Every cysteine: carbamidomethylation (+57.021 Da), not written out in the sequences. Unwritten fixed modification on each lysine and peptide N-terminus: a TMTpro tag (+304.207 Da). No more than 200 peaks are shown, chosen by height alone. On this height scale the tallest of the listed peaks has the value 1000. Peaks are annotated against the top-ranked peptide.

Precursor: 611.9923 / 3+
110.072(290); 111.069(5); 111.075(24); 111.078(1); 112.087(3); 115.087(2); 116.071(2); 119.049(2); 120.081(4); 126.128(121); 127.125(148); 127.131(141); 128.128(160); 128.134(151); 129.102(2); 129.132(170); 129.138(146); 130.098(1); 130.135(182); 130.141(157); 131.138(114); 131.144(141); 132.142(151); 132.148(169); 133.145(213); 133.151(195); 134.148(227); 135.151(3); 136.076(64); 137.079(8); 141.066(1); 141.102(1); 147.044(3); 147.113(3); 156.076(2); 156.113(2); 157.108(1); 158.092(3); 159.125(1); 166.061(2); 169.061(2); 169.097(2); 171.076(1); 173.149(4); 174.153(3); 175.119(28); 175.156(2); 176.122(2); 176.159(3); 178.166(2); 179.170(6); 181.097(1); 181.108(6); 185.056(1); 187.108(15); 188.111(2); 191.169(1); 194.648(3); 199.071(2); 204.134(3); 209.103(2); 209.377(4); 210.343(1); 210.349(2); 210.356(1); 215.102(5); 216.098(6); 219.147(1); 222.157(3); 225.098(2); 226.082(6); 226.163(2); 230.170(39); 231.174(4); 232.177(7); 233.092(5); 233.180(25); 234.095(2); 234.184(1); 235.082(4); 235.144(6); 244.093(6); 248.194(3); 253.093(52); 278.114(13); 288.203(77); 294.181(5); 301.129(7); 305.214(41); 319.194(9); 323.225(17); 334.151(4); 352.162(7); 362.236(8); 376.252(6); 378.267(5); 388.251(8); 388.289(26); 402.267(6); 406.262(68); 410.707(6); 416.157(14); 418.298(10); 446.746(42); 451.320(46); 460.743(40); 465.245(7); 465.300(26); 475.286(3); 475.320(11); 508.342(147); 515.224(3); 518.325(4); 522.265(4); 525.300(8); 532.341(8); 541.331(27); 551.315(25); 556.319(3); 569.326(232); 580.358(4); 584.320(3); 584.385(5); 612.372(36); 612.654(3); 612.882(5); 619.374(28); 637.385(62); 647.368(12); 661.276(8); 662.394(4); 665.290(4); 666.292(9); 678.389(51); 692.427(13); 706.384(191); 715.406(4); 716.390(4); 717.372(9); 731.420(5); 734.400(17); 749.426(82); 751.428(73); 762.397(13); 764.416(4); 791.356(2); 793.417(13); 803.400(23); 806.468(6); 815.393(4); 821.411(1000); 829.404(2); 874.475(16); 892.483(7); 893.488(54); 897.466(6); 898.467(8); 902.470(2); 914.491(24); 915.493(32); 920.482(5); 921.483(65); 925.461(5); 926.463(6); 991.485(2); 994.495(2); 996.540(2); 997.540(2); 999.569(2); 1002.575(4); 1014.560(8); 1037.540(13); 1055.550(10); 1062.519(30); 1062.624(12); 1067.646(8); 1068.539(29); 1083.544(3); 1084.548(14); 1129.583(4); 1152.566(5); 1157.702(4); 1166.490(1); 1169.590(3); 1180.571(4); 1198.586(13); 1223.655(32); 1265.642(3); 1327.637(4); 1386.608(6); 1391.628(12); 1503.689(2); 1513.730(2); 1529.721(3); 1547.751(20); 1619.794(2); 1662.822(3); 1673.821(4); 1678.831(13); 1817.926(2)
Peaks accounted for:
- imm(H), 110.072
- imm(H) 13C, 111.075
- tag reporter, 126.128
- tag reporter, 127.125
- tag reporter, 127.131
- tag reporter, 128.128
- tag reporter, 128.134
- tag reporter, 129.132
- tag reporter, 129.138
- tag reporter, 130.135
- tag reporter, 130.141
- tag reporter, 131.138
- tag reporter, 131.144
- tag reporter, 132.142
- tag reporter, 132.148
- tag reporter, 133.145
- tag reporter, 133.151
- tag reporter, 134.148
- tag reporter, 135.151
- imm(Y), 136.076
- imm(Y) 13C, 137.079
- internal-DV-CO, 187.108
- internal-DV-CO 13C, 188.111
- internal-DV, 215.102
- internal-NE-CO, 216.098
- internal-HD-CO, 225.098
- internal-NE-H2O, 226.082
- y1^2, 226.163
- internal-NE, 244.093
- internal-HD, 253.093
- internal-YN, 278.114
- internal-YH, 301.129
- intact tag, 305.214
- y3^2, 319.194
- internal-HDV, 352.162
- a1, 378.267
- b1, 406.262
- internal-YHD, 416.157
- y1, 451.320
- b5^2, 460.743
- y2, 508.342
- internal-YHDV, 515.224
- a2, 541.331
- b2-H2O, 551.315
- b2, 569.326
- y3-H2O, 619.374
- y3, 637.385
- a3, 678.389
- b3, 706.384
- y4-NH3, 734.400
- y4, 751.428
- a4, 793.417
- b4-H2O, 803.400
- b4, 821.411
- a5, 892.483
- y5-NH3, 897.466
- b5-H2O, 902.470
- y5, 914.491
- b5, 920.482
- y6-NH3, 996.540
- y6-NH3 13C, 997.540
- a6, 1055.550
- b6, 1083.544
- b7-NH3, 1180.571
- y8, 1265.642
Peptide: TYHDVYNEGK (0.99)
PTMs: only the fixed ones | Calculated mass: 1832.9554 Da | Precursor mass error: -0.2 ppm | Species: Python bivittatus | Observed mass: 1832.955 Da

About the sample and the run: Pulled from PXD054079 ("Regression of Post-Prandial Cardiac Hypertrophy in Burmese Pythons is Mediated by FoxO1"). Organism of origin: Python bivittatus. Peptides were generated by digestion with trypsin. Analysis was carried out on Q Exactive HF-X. Processing: isotope clusters collapsed and converted to charge 1; other peaks left as measured.